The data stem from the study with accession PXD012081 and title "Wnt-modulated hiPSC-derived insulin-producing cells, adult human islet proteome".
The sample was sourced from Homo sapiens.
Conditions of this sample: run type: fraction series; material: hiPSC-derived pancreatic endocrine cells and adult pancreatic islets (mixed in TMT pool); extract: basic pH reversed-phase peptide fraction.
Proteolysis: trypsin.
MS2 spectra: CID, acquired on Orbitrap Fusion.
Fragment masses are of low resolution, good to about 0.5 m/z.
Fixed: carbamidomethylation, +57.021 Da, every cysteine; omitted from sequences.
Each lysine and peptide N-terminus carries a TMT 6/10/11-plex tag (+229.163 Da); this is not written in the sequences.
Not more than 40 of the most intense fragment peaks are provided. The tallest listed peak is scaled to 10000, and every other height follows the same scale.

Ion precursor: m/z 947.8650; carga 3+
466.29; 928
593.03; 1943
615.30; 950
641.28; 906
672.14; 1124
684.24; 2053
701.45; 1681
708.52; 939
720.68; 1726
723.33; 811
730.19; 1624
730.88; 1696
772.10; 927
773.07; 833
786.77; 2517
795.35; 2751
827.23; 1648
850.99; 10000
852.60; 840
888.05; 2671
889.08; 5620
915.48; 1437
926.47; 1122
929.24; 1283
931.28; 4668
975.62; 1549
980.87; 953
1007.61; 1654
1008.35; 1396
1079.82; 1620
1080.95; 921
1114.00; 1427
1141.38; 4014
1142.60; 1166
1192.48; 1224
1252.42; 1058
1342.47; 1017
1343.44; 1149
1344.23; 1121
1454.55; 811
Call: QEQPDKFQIQPLPQSENK
Probability: 90%
PTMs: only the fixed ones | Explained intensity: 45% | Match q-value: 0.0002 | Protein's organism: Homo sapiens | Observed mass: 2840.573 Da | Stretches of unproven order: Q1-Q3, P4-D5, F7-Q8, P11-L12, P13-K18
Peak labels: y(6)^2+ at 466.29; b(6)^2+ at 593.03; b(3) at 615.30; a(4) at 684.24; b(8)^2+ at 730.19; b(9)^2+ at 786.77; b(5) at 827.23; b(10)^2+ at 850.99; y(6) at 931.28; y(13)^2+ at 1008.35; y(15)^2+ at 1114.00; y(8) at 1141.38